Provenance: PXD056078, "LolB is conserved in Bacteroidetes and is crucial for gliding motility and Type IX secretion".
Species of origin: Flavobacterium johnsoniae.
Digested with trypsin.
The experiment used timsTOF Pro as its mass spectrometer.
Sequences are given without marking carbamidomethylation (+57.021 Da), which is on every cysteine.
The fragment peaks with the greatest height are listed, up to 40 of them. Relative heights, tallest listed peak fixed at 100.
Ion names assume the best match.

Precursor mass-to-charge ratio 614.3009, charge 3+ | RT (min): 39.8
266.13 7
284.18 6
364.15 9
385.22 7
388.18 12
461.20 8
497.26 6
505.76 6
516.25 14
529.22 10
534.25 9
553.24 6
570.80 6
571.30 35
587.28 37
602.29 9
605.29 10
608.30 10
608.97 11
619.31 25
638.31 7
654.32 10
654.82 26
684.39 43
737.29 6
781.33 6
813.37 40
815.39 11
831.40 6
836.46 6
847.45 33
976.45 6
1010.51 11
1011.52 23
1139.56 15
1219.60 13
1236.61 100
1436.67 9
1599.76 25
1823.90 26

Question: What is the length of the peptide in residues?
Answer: Number of residues: 14.

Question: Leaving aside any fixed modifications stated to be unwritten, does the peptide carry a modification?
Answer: No modification to report.

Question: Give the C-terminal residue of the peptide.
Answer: K = lysine.

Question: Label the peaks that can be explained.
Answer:
mz,ion
284.18,y2 +HK
385.22,y3 +T
571.30,y4 +W
684.39,y5 +L
847.45,y6 +Y
1010.51,y7 +Y
505.76,y7 2+
1139.56,y8 +E
1236.61,y9 +P
654.32,y10 2+ +A
1436.67,y11 +E
1599.76,y12 +Y
534.25,b4
605.29,b5 +A
831.40,b7 +PE
388.18,b3-NH3
516.25,b4-H2O
587.28,b5-H2O
813.37,b7-H2O
976.45,b8-H2O
608.30,p-H2O 3+
461.20,int. YEAP

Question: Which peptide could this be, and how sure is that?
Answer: QIYEAPEYYLWTHK (very strong, 99%)

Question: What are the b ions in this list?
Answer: b4, b5 and b7.

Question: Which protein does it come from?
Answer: Lipid A biosynthesis acyltransferase (BKM63_21655, A0A1J7BMW4), residues 270 to 283; number of other genes with the same peptide: 1.

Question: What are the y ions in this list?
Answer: y2, y3, y4, y5, y6, y7, y8, y9, y10, y11 and y12.

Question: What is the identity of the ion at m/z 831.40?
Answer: At m/z 831.40 the ion is b7, which denotes the first 7 residues (QIYEAPE), charge 1+.